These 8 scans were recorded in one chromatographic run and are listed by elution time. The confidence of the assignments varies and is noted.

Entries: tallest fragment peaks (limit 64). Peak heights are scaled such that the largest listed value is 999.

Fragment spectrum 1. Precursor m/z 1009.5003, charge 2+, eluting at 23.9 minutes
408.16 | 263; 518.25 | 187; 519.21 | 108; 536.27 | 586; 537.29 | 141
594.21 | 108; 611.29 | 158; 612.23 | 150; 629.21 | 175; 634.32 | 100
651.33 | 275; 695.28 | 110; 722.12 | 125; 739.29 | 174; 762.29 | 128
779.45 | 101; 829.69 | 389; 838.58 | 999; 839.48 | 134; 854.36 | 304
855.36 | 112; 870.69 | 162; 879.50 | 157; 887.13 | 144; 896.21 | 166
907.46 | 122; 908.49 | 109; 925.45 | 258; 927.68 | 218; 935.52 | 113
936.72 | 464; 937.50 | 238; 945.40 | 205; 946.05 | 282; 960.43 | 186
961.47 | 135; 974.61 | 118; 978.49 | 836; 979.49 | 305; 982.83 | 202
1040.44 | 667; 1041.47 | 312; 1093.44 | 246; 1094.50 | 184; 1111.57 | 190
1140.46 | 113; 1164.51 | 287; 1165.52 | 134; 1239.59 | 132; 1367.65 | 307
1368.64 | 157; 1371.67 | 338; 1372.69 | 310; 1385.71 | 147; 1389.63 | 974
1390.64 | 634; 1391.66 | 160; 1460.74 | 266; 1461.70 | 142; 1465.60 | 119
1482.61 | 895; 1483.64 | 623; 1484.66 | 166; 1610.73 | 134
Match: LNDSQAPKADAQQN(deam)KFNK (confidence 98%)
Identified fragments: 408.16 [y3], 518.25 [y4-H2O], 536.27 [y4], 537.29 [y4 isotope], 611.29 [b6-H2O], 629.21 [b6], 634.32 [y5-NH3], 651.33 [y5], 695.28 [y12++], 762.29 [y6-NH3], 779.45 [y6], 838.58 [y15++], 854.36 [b8], 855.36 [b8 isotope], 879.50 [b16++], 907.46 [y7], 925.45 [b9], 960.43 [y8-H2O], 978.49 [y8], 979.49 [y8 isotope], 1040.44 [b10], 1041.47 [b10 isotope], 1093.44 [y9], 1111.57 [b11], 1164.51 [y10], 1165.52 [y10 isotope], 1239.59 [b12], 1367.65 [b13], 1368.64 [b13 isotope], 1389.63 [y12], 1390.64 [y12 isotope], 1460.74 [y13], 1461.70 [y13 isotope], 1465.60 [b14-NH3], 1482.61 [b14], 1483.64 [b14 isotope], 1610.73 [b15]

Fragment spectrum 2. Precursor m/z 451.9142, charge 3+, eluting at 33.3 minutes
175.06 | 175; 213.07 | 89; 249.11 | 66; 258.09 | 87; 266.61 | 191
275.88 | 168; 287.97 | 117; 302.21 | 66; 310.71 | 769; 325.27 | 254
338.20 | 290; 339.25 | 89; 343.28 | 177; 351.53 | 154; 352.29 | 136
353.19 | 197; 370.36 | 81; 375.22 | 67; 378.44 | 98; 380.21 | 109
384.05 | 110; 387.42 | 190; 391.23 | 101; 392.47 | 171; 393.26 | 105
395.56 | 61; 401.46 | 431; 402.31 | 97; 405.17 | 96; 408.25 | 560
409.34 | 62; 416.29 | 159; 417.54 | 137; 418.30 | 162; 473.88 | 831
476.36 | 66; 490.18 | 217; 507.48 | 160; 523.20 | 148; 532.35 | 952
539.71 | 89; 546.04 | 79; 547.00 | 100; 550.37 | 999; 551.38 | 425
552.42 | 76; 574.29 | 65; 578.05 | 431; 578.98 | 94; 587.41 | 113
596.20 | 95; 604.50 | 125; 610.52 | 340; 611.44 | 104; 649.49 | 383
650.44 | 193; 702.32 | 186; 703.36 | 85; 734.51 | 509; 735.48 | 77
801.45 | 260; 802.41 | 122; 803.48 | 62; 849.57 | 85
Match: NRHPN(deam)FLVVEK (confidence 80%) or N(deam)RHPNFLVVEK (confidence 15%)
Localization is not certain.
Identified fragments, taking the likeliest candidate: 258.09 [y2-H2O], 275.88 [y2], 310.71 [b5++], 375.22 [y3], 380.21 [a3], 384.05 [b6++], 408.25 [b3], 409.34 [b3 isotope], 473.88 [y8++], 490.18 [b8++], 539.71 [b9++], 587.41 [y5], 604.50 [b10++], 734.51 [y6], 735.48 [y6 isotope], 849.57 [y7]

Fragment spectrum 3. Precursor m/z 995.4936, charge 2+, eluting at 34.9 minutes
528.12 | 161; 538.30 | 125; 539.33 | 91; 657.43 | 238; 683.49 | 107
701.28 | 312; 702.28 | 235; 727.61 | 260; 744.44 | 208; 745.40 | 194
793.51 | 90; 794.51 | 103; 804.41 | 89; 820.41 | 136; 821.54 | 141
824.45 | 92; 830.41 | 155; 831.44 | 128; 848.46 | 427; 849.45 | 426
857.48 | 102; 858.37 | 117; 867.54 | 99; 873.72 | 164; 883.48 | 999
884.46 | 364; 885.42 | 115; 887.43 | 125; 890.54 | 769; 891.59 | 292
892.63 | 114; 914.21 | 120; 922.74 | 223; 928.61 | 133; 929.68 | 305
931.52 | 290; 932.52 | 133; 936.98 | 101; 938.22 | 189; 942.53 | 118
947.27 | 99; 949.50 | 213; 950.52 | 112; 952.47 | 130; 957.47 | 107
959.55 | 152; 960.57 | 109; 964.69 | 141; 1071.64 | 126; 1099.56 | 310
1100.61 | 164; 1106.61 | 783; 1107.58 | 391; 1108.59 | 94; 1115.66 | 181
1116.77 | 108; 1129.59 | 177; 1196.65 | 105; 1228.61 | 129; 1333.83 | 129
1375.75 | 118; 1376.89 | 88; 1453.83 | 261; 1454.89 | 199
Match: no confident match

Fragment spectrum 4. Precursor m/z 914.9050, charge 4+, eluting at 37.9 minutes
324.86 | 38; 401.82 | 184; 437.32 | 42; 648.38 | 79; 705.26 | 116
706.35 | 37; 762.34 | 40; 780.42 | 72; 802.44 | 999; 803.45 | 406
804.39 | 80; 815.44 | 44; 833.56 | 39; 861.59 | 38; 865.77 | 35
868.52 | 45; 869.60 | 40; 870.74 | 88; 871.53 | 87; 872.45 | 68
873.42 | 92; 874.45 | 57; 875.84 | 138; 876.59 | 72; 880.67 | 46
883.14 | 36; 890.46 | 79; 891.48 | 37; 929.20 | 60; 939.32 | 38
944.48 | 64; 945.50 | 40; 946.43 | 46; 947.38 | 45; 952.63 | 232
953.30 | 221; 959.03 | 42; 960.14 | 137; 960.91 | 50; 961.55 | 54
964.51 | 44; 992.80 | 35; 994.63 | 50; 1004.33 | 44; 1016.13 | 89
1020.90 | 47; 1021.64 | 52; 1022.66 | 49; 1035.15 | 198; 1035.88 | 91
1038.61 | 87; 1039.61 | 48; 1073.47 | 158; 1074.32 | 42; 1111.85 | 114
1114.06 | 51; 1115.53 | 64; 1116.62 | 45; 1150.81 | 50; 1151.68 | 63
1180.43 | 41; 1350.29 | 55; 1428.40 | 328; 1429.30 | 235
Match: not identified

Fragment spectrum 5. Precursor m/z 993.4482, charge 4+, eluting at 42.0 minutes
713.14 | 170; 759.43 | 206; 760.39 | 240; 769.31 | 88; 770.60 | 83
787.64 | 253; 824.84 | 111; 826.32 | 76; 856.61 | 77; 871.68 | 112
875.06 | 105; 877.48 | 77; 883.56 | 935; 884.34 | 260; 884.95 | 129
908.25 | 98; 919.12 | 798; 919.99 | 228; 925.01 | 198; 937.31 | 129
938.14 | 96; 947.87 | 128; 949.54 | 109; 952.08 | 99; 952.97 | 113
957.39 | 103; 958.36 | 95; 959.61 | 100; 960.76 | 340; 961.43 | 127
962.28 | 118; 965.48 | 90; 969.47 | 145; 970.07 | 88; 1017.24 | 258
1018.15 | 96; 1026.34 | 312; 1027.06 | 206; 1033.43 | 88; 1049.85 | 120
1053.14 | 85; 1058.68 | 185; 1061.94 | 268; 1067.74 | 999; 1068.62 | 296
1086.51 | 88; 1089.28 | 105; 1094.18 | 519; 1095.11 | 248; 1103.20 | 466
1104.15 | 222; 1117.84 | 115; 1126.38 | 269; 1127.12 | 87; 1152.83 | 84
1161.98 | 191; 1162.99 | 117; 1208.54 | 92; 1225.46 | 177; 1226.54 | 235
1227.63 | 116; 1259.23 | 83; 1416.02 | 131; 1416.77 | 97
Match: DGEAQKQEEDESC(cam)AAAEALTAPEDAGRPAVNSPANQSR picked at isotope +1 (confidence 25%) or DGEAQKQEEDESC(cam)AAAEALTAPEDAGRPAVNSPAN(deam)QSR (confidence 15%) or DGEAQKQEEDESC(cam)AAAEALTAPEDAGRPAVN(deam)SPANQSR (confidence 15%) or DGEAQKQEEDESC(cam)AAAEALTAPEDAGRPAVNSPANQ(deam)SR (confidence 5%) or something else (confidence 40%)
Identified fragments, taking the likeliest candidate: 759.43 [y7], 824.84 [b15++], 856.61 [y8-NH3], 883.56 [y17++], 919.12 [y18++], 925.01 [b17++], 960.76 [b18++ or y19-H2O++], 969.47 [y19++], 1017.24 [b19++ or y20-H2O++], 1026.34 [y20++], 1067.74 [b20++], 1094.18 [b21-H2O++], 1103.20 [b21++], 1126.38 [y22++]

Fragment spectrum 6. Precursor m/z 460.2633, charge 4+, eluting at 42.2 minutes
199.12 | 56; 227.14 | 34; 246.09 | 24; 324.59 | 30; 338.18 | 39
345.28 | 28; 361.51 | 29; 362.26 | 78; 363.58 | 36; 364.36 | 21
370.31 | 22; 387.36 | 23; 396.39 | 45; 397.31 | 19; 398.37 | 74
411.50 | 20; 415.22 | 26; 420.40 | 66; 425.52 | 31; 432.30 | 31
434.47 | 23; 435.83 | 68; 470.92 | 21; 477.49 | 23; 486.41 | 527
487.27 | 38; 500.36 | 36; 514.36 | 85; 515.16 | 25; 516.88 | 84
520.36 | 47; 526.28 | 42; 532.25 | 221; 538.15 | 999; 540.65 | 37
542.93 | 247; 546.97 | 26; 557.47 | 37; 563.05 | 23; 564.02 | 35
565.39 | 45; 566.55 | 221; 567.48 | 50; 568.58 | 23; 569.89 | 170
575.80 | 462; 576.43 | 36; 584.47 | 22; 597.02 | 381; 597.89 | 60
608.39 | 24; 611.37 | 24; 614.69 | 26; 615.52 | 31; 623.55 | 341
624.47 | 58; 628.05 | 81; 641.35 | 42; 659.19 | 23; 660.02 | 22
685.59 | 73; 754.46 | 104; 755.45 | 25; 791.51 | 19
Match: ILNKN(deam)GLITMQSHVIR (confidence 90%) or ILN(deam)KNGLITMQSHVIR (confidence 5%)
Localization is not certain.
Identified fragments, taking the likeliest candidate: 227.14 [b2], 387.36 [y3], 486.41 [y8++], 538.15 [y14+++], 542.93 [y9++], 569.89 [y15-H2O+++], 575.80 [y15+++], 584.47 [b5], 611.37 [y5], 628.05 [y11++], 641.35 [b6], 754.46 [b7], 755.45 [b7 isotope]

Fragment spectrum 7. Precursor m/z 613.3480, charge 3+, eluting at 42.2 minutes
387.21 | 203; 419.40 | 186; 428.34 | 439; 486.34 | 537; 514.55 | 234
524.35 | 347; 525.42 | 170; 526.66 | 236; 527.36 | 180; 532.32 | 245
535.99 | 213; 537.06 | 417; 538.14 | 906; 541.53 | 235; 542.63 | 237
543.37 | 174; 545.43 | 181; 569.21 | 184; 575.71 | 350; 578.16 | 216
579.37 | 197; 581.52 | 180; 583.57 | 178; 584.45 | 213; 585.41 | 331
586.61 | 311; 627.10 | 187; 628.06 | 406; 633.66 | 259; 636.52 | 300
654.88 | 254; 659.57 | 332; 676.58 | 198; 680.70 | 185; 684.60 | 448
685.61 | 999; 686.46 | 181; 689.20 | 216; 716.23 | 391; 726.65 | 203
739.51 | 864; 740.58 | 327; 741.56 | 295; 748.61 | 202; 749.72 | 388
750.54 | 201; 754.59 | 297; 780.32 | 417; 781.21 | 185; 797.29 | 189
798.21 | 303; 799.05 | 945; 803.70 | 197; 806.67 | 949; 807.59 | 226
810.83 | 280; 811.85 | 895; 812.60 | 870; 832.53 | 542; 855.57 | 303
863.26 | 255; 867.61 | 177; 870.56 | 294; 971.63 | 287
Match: ILNKN(deam)GLITMQSHVIR (confidence 90%) or ILN(deam)KNGLITMQSHVIR (confidence 5%)
Localization is not certain.
Identified fragments, taking the likeliest candidate: 387.21 [y3], 486.34 [y8++], 524.35 [y4], 538.14 [y14+++], 584.45 [b5], 628.06 [y11++], 685.61 [y12++], 726.65 [b13++], 739.51 [y6], 740.58 [y6 isotope], 749.72 [y13++], 754.59 [b7], 806.67 [y14++], 832.53 [b15++], 863.26 [y15++], 867.61 [b8], 870.56 [y7], 971.63 [y8]

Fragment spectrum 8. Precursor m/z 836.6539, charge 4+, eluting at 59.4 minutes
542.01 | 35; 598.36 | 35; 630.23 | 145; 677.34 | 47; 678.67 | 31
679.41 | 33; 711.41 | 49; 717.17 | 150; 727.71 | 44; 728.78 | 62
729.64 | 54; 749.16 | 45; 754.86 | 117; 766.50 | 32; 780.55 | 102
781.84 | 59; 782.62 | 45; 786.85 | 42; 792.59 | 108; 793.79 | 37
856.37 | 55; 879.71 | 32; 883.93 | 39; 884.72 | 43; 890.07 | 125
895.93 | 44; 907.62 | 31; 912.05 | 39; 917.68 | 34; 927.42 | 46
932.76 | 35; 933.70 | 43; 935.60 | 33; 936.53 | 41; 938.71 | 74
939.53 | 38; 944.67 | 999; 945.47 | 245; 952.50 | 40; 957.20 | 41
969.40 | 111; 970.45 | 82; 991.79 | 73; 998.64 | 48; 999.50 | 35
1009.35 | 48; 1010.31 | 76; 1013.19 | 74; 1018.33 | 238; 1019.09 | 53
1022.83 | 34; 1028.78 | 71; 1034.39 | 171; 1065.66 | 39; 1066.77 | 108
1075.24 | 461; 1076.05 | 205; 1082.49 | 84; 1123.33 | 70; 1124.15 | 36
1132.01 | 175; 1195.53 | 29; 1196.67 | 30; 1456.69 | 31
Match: DQQSAFYEILNM(ox)PNLNEEQRN(deam)GFIQSLK (confidence 65%) or DQQSAFYEILNM(ox)PN(deam)LNEEQRNGFIQSLK (confidence 10%) or something else (confidence 25%)
Localization is not certain.
Identified fragments, taking the likeliest candidate: 630.23 [y16+++], 677.34 [b6], 717.17 [y18+++], 754.86 [y19+++], 792.59 [y7 or y20+++], 890.07 [y22+++], 895.93 [y15++], 907.62 [y8], 944.67 [y16++], 969.40 [b8], 970.45 [b8 isotope], 1018.33 [y17++], 1034.39 [y26+++], 1075.24 [y18++], 1082.49 [b9], 1132.01 [y19++ or b19-H2O++], 1195.53 [b10], 1456.69 [b12]

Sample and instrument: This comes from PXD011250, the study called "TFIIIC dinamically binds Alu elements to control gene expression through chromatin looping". Biological source: Homo sapiens. Cleavage enzyme: trypsin. MS2 spectra: CID, acquired on LTQ Orbitrap Velos. Fragment masses are of low resolution, good to about 0.5 m/z.